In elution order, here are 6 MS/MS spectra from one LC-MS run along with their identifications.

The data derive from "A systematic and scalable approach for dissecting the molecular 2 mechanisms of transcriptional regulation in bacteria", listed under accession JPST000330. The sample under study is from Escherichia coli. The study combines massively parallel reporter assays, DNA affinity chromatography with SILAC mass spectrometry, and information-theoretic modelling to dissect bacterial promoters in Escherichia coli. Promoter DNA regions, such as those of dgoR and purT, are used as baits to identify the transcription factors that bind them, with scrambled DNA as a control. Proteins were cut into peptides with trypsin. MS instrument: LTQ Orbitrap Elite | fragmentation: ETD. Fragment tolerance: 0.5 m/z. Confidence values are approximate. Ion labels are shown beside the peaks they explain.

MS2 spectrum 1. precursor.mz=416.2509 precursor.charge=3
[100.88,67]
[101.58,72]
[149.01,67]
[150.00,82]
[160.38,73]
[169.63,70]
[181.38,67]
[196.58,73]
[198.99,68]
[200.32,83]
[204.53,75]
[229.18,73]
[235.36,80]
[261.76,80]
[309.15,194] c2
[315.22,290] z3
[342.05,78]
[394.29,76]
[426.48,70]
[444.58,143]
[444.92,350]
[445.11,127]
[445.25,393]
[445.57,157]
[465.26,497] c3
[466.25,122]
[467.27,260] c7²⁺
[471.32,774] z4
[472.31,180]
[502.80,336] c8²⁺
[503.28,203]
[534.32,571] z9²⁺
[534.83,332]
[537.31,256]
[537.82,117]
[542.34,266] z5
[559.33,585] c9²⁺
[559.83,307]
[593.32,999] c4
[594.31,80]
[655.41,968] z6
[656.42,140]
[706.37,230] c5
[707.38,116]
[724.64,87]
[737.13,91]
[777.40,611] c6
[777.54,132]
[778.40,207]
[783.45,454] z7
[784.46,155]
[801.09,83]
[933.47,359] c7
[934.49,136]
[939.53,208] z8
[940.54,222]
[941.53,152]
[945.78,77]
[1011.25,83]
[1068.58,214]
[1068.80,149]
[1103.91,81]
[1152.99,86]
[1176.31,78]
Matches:
- YQRQLARAIK | 99%
Modified residues: none | Monoisotopic mass: 1245.7306 Da | Source protein: Small ribosomal subunit protein bS18 (rpsR, P0A7T9) | Protein positions: 51-60

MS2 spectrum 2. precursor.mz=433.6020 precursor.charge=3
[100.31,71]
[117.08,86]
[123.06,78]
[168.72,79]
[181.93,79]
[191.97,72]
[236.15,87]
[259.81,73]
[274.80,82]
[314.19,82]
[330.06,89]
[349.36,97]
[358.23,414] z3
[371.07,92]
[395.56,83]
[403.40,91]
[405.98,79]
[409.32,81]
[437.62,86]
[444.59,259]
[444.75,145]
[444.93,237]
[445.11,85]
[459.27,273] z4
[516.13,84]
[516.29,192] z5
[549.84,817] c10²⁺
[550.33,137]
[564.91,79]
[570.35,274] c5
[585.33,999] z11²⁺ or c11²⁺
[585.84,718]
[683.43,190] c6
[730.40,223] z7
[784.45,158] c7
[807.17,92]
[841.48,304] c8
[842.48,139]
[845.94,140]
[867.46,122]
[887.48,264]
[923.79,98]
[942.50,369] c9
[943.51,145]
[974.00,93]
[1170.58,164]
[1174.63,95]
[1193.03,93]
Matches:
- IVPSRITGTRAK | 99%
Modified residues: none | Monoisotopic mass: 1297.7830 Da | Source protein: Small ribosomal subunit protein bS18 (rpsR, P0A7T9) | Protein positions: 39-50

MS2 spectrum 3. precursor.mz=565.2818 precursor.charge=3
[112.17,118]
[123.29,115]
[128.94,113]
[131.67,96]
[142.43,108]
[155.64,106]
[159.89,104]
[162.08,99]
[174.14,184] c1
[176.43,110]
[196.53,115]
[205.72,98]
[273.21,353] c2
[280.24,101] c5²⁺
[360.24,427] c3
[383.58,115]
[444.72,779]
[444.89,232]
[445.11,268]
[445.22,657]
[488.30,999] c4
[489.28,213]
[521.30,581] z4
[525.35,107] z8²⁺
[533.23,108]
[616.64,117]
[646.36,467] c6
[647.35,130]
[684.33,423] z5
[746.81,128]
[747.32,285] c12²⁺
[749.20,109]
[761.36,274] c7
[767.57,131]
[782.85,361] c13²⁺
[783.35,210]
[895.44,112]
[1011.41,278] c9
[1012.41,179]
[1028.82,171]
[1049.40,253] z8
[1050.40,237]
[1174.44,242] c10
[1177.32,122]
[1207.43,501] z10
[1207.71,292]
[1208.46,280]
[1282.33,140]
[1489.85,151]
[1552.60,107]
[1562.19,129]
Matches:
- RVSQASDSYYYRAK | 99%
Modified residues: none | Monoisotopic mass: 1692.8220 Da | Source protein: Protein ElaB (elaB, P0AEH7) | Protein positions: 53-66

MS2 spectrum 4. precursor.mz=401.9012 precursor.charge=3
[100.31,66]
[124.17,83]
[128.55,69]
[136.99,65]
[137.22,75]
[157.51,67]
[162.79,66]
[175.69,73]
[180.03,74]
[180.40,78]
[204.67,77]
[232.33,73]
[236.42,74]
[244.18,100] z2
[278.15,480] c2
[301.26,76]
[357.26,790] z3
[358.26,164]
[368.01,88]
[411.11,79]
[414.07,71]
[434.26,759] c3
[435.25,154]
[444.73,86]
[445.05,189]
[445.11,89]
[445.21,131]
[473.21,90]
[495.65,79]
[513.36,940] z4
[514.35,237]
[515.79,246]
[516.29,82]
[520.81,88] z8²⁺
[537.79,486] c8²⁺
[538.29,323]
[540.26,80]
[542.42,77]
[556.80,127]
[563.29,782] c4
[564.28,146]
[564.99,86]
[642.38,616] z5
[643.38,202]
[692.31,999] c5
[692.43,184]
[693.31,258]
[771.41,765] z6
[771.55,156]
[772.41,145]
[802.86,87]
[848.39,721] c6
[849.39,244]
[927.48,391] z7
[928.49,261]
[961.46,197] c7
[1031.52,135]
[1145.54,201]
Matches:
- M[Oxidation]IREERLLK | 99%
Modified residues: oxidation on M1 | Monoisotopic mass: 1202.6805 Da | Source protein: Large ribosomal subunit protein uL23 (rplW, P0ADZ2) | Protein positions: 1-9

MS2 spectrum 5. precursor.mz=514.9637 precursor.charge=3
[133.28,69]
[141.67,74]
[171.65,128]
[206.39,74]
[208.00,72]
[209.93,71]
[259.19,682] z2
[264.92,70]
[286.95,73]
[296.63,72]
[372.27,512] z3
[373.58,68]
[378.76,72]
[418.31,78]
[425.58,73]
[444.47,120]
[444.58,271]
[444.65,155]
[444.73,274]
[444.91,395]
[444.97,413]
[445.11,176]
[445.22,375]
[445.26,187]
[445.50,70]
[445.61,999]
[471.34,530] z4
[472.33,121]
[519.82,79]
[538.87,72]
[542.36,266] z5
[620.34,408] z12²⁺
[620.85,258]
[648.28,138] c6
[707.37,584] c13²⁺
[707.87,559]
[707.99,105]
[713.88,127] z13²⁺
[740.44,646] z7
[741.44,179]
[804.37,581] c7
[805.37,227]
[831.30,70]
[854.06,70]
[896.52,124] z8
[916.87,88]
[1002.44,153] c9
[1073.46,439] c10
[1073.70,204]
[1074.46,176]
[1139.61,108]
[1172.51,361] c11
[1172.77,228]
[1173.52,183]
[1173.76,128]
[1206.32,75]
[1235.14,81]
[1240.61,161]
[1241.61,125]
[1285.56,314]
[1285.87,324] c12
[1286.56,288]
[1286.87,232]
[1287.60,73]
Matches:
- TWTGQGRTPAVIKK | 99%
Modified residues: none | Monoisotopic mass: 1541.8678 Da | Source protein: DNA-binding protein H-NS (hns, P0ACG0) | Protein positions: 108-121

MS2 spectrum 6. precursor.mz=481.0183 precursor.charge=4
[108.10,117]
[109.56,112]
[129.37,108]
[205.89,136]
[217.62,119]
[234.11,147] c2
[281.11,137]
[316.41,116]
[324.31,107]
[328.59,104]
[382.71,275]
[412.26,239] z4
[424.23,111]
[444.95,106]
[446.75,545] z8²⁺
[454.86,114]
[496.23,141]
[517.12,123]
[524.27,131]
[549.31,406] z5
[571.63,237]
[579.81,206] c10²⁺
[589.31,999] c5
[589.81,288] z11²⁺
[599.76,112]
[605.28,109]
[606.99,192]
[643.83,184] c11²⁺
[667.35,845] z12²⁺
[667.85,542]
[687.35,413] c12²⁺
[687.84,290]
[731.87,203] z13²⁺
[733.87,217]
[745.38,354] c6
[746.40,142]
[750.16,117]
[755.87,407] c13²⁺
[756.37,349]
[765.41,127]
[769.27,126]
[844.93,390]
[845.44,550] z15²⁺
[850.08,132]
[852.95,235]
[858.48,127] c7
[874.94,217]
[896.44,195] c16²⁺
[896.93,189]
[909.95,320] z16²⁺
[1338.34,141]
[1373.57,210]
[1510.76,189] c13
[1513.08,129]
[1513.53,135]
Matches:
- SELIERLATQQSHIPAK | 99%
Modified residues: none | Monoisotopic mass: 1920.0429 Da | Source protein: Integration host factor subunit beta (ihfB, P0A6Y3) | Protein positions: 4-20